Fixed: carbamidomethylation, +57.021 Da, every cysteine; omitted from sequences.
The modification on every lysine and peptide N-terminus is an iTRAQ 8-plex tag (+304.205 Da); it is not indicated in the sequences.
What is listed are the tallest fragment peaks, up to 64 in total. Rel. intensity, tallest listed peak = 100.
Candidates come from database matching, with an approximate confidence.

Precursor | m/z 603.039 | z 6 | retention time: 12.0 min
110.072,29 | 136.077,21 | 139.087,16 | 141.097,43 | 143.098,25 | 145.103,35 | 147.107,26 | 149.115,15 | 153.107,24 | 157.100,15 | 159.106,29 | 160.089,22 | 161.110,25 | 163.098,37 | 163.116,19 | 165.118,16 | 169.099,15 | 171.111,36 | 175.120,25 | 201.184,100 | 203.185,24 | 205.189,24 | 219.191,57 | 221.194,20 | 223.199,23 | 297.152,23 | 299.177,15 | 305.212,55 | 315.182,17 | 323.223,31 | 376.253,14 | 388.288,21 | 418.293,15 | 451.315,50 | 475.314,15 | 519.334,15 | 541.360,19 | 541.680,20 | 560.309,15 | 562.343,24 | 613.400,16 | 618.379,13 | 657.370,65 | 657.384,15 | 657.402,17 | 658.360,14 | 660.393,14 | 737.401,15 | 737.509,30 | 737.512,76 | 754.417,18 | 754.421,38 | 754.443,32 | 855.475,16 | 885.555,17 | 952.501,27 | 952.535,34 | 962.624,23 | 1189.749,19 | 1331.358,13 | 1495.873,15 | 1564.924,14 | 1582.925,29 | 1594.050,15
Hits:
* KPQLNKPAQLPTKPTPPSQAVR	firm
PTMs: only the fixed ones; Chemical formula: C135[13C]28H278N44[15N]4O42; Monoisotopic mass: 3612.1914 Da; Matched intensity: 28%; Cleavages seen: 11 of 21; Taxon: Arachis hypogaea; Stretches of unproven order: P2-Q3, L4-N5, P7-L10, P11-K13, S18-V21
Marked peaks: 737.512 is b1+, 657.370 is y6+, 305.212 is intact tag, 754.421 is y7+, 952.535 is y9+, 1582.925 is y12+, 175.120 is y1+, 962.624 is b3+, 541.360 is b6+++, 1189.749 is b5+, 855.475 is y8+, 560.309 is y5+, 737.401 is y7-NH3+, 1564.924 is y12-H2O+, 1331.358 is b13++

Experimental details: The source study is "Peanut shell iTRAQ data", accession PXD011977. The sample derives from Arachis hypogaea. Recorded for this sample: run type: fraction series; material: shell; extract: high-pH reversed-phase peptide fraction; itraq channels: mixed treatment conditions. Protease used: trypsin. The experiment used TripleTOF 5600 as its mass spectrometer.